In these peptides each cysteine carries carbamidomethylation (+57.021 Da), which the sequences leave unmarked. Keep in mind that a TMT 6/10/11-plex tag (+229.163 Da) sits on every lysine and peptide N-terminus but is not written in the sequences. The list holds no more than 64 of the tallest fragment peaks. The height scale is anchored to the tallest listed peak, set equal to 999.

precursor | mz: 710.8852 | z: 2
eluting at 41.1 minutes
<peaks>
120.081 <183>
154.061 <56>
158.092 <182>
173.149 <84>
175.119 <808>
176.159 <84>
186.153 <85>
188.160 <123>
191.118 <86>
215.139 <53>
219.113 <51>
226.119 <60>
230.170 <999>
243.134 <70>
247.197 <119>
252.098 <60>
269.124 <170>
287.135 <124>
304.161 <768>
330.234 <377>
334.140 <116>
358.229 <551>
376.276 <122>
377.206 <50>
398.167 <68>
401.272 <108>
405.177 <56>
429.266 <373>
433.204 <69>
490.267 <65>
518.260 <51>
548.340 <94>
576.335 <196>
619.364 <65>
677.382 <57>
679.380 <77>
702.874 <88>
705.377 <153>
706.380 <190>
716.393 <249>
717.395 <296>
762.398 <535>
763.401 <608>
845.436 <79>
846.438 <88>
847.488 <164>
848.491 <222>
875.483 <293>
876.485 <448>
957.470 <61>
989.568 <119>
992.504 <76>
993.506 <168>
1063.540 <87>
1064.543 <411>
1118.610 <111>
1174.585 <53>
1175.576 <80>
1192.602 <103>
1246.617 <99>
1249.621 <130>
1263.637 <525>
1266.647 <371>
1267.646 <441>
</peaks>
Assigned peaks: y1 +R at 175.119 | y2 +E at 304.161 | y3 +E at 433.204 | y6 +GLL at 716.393 | y7 +E at 845.436 | y8 +F at 992.504 | y9 +A at 1063.540 | b1 +Q at 358.229 | b2 +A at 429.266 | b3 +F at 576.335 | b4 +E at 705.377 | b5 +G at 762.398 | b6 +L at 875.483 | y1-NH3 at 158.092 | y2-NH3 at 287.135 | a1 at 330.234 | a2 at 401.272 | a3 at 548.340 | a4 at 677.382 | a6 at 847.488 | int. AF-CO at 191.118 | int. LE-CO at 215.139 | int. AF at 219.113 | int. LE at 243.134 | int. FEG at 334.140 | int. AFEG at 405.177 | Imm-F at 120.081 | intact tag at 230.170
Best candidate: QAFEGLLEER - firm, 99%
Calculated monoisotopic mass: 1419.7561 Da | Explained intensity: 54% | Backbone bonds with an ion: 9 of 9 | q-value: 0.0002 | Protein match: Mitoguardin 2 (Miga2, A6JTY1) | Protein positions: 358-367 | Measured neutral mass: 1419.756 Da | Residues whose order the peaks leave open: none

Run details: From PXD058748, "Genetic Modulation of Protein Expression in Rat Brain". The biological source of the sample is Rattus norvegicus. Digestion: trypsin. Setup: Orbitrap Fusion, HCD.